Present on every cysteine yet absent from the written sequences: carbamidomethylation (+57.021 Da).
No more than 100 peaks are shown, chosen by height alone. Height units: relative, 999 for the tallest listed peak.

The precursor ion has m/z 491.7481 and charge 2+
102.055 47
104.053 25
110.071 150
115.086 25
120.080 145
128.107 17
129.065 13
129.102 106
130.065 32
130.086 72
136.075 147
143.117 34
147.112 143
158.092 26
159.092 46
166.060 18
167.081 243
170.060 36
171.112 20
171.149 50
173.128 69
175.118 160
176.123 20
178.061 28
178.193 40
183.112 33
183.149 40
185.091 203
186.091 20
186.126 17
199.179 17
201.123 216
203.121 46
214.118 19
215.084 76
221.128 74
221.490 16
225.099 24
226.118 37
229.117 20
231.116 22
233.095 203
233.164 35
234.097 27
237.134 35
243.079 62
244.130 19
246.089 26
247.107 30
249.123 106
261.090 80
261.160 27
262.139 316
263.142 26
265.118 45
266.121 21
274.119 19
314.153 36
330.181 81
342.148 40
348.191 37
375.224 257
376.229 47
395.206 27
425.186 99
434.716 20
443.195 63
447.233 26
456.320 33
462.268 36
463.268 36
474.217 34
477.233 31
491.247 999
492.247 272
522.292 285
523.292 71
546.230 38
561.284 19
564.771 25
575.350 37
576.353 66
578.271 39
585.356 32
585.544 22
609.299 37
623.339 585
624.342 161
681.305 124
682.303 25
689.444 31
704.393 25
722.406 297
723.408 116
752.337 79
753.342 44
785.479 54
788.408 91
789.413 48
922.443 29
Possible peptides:
1) EMVTFLDK, 99%
Modified residues: none; Mass error: -2.5 ppm; Explained intensity: 49%; Backbone bonds with an ion: 6 of 7; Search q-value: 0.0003; From protein: Bifunctional epoxide hydrolase 2 (EPHX2, P34913); Location: 316-323; Taxon: Homo sapiens; Precursor neutral mass: 981.482 Da; Order not fixed by the main ion series: E1-M2
Annotated peaks:
mz,ion
102.055,a1
104.053,imm M
120.080,imm F
129.102,y1-H2O
130.086,y1-NH3
147.112,y1
173.128,int(VT-CO)
183.112,int(VT-H2O)
201.123,int(VT)
203.121,int(MV-CO)
221.128,int(TF-CO)
229.117,int(LD)
231.116,int(MV)
233.095,a2
233.164,int(FL-CO)
234.097,a2 iso1
243.079,b2-H2O
244.130,y2-H2O
249.123,int(TF)
261.090,b2
261.160,int(FL)
262.139,y2
263.142,y2 iso1
330.181,int(VTF-H2O)
342.148,b3-H2O
348.191,int(VTF)
375.224,y3
376.229,y3 iso1
443.195,b4-H2O
477.233,int(TFLD)
522.292,y4
523.292,y4 iso1
623.339,y5
624.342,y5 iso1
704.393,y6-H2O
722.406,y6
723.408,y6 iso1

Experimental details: Taxon: Homo sapiens. Sample details: material: retinal pigment epithelium, organelle-enriched fraction; clinical group: early AMD (Minnesota Grading System stage 2). Digested with trypsin. Mass spectrometer used: Orbitrap Fusion Lumos.